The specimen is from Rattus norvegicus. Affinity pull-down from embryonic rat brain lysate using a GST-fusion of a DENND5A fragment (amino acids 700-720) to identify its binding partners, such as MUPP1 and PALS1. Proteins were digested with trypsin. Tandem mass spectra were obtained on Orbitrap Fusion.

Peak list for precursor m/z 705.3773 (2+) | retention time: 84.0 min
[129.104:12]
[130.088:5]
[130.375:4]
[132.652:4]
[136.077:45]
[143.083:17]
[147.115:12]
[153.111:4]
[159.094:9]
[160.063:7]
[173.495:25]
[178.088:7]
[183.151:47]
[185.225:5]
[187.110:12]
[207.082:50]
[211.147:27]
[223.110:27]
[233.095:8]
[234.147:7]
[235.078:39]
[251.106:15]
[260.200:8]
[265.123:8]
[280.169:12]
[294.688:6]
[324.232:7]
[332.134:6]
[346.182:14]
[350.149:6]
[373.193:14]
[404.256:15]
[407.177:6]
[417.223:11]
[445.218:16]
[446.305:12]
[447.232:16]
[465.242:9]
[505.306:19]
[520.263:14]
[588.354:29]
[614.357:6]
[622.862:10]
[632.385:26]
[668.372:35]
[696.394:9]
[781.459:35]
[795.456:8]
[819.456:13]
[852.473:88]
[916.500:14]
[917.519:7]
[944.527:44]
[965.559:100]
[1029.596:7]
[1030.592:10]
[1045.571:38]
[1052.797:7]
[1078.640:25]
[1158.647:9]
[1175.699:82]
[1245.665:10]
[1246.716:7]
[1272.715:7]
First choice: M(+15.99)SPILGYWK(+58.01)IK
Confidence in the match: moderate, 75%
Fragment annotation:
[129.104:12] = y1-H2O
[130.088:5] = y1-NH3
[130.375:4] = unassigned
[132.652:4] = unassigned
[136.077:45] = Imm-Y
[143.083:17] = unassigned
[147.115:12] = y1
[153.111:4] = unassigned
[159.094:9] = Imm-W
[160.063:7] = unassigned
[173.495:25] = unassigned
[178.088:7] = unassigned
[183.151:47] = int. PI-CO
[185.225:5] = unassigned
[187.110:12] = unassigned
[207.082:50] = a2
[211.147:27] = int. PI
[223.110:27] = unassigned
[233.095:8] = unassigned
[234.147:7] = unassigned
[235.078:39] = b2
[251.106:15] = unassigned
[260.200:8] = y2
[265.123:8] = unassigned
[280.169:12] = unassigned
[294.688:6] = unassigned
[324.232:7] = int. PIL
[332.134:6] = b3
[346.182:14] = unassigned
[350.149:6] = unassigned
[373.193:14] = int. WK(+58.01)
[404.256:15] = unassigned
[407.177:6] = int. GYW
[417.223:11] = a4
[445.218:16] = b4
[446.305:12] = y3
[447.232:16] = unassigned
[465.242:9] = unassigned
[505.306:19] = unassigned
[520.263:14] = int. LGYW
[588.354:29] = y9++
[614.357:6] = unassigned
[622.862:10] = y10-H2O++
[632.385:26] = y4
[668.372:35] = unassigned
[696.394:9] = unassigned
[781.459:35] = unassigned
[795.456:8] = y5
[819.456:13] = unassigned
[852.473:88] = y6
[916.500:14] = unassigned
[917.519:7] = unassigned
[944.527:44] = unassigned
[965.559:100] = y7
[1029.596:7] = unassigned
[1030.592:10] = unassigned
[1045.571:38] = unassigned
[1052.797:7] = unassigned
[1078.640:25] = y8
[1158.647:9] = unassigned
[1175.699:82] = y9
[1245.665:10] = unassigned
[1246.716:7] = unassigned
[1272.715:7] = unassigned